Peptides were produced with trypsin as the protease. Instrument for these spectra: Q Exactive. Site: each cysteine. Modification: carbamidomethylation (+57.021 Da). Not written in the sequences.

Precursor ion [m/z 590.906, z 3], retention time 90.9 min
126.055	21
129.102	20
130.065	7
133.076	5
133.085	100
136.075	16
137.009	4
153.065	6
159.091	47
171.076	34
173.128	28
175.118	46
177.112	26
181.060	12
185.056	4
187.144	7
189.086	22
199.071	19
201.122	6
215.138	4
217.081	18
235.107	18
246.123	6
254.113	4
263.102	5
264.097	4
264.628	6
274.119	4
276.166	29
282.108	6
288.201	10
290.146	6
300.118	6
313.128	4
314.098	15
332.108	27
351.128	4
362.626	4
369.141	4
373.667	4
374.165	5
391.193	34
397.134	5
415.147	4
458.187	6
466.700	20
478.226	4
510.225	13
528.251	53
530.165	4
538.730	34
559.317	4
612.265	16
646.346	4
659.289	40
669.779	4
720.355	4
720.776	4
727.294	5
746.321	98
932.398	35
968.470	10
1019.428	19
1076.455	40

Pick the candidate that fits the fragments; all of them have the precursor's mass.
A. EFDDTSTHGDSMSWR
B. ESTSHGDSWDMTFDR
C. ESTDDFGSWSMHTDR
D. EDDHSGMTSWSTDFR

Answer: C, ESTDDFGSWSMHTDR. b and y ions matched in the spectrum: 3 for A, 4 for B, 18 for C and 1 for D.

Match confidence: 0.99
Assigned peaks: {"immonium W": 159.091, "y(1)": 175.118, "a(2)": 189.086, "b(2)-H2O": 199.071, "b(2)": 217.081, "int. DF-CO": 235.107, "int. SW-CO": 246.123, "int. DF": 263.102, "y(4) 2+": 264.628, "int. SW": 274.119, "y(2)": 290.146, "b(3)-H2O": 300.118, "int. TDD-H2O": 314.098, "int. TDD": 332.108, "y(6) 2+": 373.667, "y(3)-NH3": 374.165, "y(3)": 391.193, "b(4)-H2O": 415.147, "y(7)-NH3 2+": 458.187, "y(7) 2+": 466.700, "y(8) 2+": 510.225, "y(4)": 528.251, "b(5)-H2O": 530.165, "y(9) 2+": 538.730, "y(10) 2+": 612.265, "y(5)": 659.289, "y(11) 2+": 669.779, "y(12) 2+": 727.294, "y(6)": 746.321, "y(7)": 932.398, "y(8)": 1019.428, "y(9)": 1076.455}